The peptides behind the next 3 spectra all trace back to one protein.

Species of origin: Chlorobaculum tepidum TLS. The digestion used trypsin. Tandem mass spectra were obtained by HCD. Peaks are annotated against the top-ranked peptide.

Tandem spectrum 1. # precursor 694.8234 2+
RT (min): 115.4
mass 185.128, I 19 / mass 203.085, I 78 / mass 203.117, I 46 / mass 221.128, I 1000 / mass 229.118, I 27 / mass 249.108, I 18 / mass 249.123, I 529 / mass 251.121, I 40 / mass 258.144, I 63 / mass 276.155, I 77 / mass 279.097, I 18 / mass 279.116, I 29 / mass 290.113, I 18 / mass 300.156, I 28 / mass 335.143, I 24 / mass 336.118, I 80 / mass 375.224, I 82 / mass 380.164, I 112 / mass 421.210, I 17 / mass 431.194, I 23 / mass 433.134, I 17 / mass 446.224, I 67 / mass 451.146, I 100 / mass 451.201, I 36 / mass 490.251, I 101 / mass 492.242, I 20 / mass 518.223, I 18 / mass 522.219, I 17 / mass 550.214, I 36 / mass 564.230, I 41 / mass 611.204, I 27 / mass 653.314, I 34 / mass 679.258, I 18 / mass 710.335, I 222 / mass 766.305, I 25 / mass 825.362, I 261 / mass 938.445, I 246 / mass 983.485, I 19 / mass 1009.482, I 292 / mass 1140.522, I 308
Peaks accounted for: 276.155: y2 +EK, 375.224: y3 +V, 490.251: y4 +D, 653.314: y5 +Y, 710.335: y6 +G, 825.362: y7 +D, 938.445: y8 +L, 1009.482: y9 +A, 1140.522: y10 +M, 249.123: b2 +TF, 380.164: b3 +M, 451.201: b4 +A, 258.144: y2-H2O, 221.128: a2, 185.128: internal AL, 203.085: internal MA, 229.118: internal LD, 251.121: internal FM-CO, 279.097: internal YD, 279.116: internal FM, 300.156: internal ALD, 336.118: internal DGY, 431.194: internal MALD, 451.146: internal DGYD
Proposed sequence: TFMALDGYDVEK (confidence 0.99)

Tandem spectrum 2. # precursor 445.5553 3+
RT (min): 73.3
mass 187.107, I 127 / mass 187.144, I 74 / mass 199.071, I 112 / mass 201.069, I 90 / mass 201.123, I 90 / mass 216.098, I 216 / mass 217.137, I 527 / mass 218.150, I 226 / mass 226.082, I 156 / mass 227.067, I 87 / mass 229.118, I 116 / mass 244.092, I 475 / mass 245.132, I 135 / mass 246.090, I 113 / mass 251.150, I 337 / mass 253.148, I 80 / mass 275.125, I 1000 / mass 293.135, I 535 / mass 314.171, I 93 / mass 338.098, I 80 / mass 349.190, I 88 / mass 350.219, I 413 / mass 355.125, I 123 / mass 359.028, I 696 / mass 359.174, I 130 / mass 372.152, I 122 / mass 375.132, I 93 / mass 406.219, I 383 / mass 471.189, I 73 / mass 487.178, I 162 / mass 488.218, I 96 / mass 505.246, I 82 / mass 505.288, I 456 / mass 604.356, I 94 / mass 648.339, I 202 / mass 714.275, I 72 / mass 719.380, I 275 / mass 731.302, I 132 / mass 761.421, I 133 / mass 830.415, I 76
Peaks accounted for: 293.135: y2 +HH, 406.219: y3 +I, 505.288: y4 +V, 253.148: y4²⁺, 604.356: y5 +V, 719.380: y6 +D, 245.132: b2 +LM, 359.174: b3 +N, 488.218: b4 +E, 731.302: b6 +QD, 275.125: y2-H2O, 830.415: y7-NH3, 471.189: b4-NH3, 714.275: b6-NH3, 217.137: a2, 314.171: internal DVV, 350.219: internal VIH, 372.152: internal NEQ, 375.132: internal MNE, 487.178: internal NEQD
Proposed sequence: LMNEQDVVIHH (confidence 0.99)

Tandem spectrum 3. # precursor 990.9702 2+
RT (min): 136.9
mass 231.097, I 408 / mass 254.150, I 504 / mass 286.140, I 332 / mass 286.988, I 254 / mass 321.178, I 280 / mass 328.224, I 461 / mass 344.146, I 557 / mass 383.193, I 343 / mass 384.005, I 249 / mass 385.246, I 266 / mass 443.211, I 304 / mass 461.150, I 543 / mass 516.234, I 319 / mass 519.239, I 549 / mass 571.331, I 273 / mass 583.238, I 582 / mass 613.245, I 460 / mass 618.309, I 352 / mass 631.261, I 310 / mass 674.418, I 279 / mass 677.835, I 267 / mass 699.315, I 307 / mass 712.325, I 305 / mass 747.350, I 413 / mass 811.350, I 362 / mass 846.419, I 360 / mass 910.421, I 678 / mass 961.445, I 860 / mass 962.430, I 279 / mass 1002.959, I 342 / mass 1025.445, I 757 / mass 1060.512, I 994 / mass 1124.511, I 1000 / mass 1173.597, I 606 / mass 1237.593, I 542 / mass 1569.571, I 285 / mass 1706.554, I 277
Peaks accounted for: 321.178: y3 +SSK, 583.238: y5 +M[+15.9949]D, 811.350: y7 +EV, 910.421: y8 +V, 1025.445: y9 +D, 1124.511: y10 +V, 1237.593: y11 +L, 516.234: b5, 631.261: b6 +D, 519.239: y5-CH4SO, 618.309: y6-CH4SO, 747.350: y7-CH4SO, 846.419: y8-CH4SO, 961.445: y9-CH4SO, 1060.512: y10-CH4SO, 1173.597: y11-CH4SO, 254.150: b3-H2O, 383.193: b4-H2O, 613.245: b6-H2O, 344.146: internal DDL, 443.211: internal VDVE, 461.150: internal TEDD
Proposed sequence: GLTEDDLLVDVEVM[+15.9949]DSSK (confidence 0.99)

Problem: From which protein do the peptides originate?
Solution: DsrF protein (dsrF, Q8KE36).

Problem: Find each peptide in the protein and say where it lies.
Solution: TFMALDGYDVEK (70-81), GLTEDDLLVDVEVMDSSK (93-110), LMNEQDVVIHH (114-124).

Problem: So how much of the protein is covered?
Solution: Together they cover 41 out of 124 residues (33%).